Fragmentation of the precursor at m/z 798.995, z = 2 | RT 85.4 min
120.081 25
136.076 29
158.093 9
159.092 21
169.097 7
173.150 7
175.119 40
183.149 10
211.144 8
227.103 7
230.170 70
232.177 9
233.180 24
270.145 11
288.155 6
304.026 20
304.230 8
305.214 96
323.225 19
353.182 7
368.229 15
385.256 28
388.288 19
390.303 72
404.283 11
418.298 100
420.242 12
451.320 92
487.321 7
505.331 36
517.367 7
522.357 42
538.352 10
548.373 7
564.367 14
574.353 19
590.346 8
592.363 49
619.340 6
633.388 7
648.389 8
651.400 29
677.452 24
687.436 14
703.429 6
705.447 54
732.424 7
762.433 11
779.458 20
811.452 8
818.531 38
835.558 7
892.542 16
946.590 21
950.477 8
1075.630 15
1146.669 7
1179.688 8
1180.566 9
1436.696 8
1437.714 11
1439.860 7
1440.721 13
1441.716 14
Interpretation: [TMTpro]-ISSLLQEAK[TMTpro] (99%)
Mods: a TMTpro tag on the N-terminus and a TMTpro tag on K9
Theoretical neutral mass: 1595.9744 Da
Share of listed intensity explained: 60%
Cleavages seen: 8 of 8
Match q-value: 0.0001
Protein: Formimidoyltransferase-cyclodeaminase (Ftcd, O88618)
Organism: Rattus norvegicus
Assignments:
270.145 → SSL-18 internal
288.155 → SSL internal
305.214 → whole tag
390.303 → a(1)
418.298 → b(1)
451.320 → y(1)
487.321 → b(2)-18
505.331 → b(2)
522.357 → y(2)
564.367 → a(3)
574.353 → b(3)-18
590.346 → y(8)(2+)
592.363 → b(3)
633.388 → y(3)-18
651.400 → y(3)
677.452 → a(4)
687.436 → b(4)-18
705.447 → b(4)
762.433 → y(4)-17
779.458 → y(4)
818.531 → b(5)
892.542 → y(5)
946.590 → b(6)
1075.630 → b(7)
1146.669 → b(8)
1179.688 → y(8)

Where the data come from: Material from Rattus norvegicus was analysed. Sample conditions: strain: Wistar (RjHan:WI), male; material: liver; fraction: 2. Protein cleavage by trypsin. Instrument used: Q Exactive HF. Fragmentation used: HCD.